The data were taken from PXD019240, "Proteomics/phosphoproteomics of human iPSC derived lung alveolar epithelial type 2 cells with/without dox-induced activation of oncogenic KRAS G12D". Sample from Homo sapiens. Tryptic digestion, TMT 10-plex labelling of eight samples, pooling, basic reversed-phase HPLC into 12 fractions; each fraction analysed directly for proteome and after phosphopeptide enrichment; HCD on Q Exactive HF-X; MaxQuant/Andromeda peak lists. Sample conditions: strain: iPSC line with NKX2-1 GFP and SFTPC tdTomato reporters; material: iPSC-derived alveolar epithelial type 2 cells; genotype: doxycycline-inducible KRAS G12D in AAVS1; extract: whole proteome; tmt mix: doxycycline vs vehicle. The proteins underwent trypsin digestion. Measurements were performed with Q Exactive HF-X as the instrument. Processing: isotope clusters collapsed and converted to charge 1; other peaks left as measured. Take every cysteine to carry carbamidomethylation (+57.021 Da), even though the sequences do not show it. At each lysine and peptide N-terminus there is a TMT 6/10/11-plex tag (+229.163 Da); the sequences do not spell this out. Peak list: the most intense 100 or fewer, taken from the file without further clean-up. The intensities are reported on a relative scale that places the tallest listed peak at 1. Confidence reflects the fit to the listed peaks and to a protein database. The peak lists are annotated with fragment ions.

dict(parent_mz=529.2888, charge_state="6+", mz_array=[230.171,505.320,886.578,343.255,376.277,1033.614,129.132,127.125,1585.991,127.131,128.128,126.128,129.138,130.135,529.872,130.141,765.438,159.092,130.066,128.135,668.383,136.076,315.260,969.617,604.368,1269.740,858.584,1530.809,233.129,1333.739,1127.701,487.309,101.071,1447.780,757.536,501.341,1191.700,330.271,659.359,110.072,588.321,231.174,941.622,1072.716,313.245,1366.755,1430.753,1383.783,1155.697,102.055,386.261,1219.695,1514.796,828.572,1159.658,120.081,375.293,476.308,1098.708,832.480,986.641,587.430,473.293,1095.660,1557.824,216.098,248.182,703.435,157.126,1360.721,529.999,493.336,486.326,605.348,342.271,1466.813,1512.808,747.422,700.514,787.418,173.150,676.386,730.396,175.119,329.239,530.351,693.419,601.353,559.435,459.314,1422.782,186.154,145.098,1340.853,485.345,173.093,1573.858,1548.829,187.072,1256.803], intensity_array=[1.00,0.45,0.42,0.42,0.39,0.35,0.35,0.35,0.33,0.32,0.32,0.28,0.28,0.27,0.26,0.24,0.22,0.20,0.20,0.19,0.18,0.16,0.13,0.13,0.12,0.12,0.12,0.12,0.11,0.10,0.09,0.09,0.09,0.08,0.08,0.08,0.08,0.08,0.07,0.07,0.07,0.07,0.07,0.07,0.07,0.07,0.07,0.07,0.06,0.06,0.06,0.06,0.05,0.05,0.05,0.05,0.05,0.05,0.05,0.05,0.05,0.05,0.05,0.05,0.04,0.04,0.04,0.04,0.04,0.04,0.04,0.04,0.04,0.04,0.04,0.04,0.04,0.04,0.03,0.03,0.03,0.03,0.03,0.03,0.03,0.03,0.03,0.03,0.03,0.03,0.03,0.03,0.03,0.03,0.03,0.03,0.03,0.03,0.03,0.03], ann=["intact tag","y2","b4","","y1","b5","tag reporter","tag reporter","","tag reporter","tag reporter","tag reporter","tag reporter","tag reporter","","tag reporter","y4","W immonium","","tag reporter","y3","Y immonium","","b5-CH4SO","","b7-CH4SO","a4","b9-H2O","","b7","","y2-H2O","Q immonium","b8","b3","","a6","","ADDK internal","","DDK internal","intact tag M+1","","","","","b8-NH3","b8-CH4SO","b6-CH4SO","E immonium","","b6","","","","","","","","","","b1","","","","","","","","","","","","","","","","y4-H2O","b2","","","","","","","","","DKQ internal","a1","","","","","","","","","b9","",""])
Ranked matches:
1. KLGEM(ox)WNNTAADDKQPYEK (prob. 99%)
PTMs: oxidation on M5
Chemical formula: C129[13C]16H228N30[15N]4O42S
Calculated mass: 3169.6889 Da
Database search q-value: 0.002
Organism: Homo sapiens
Precursor neutral mass: 3169.689 Da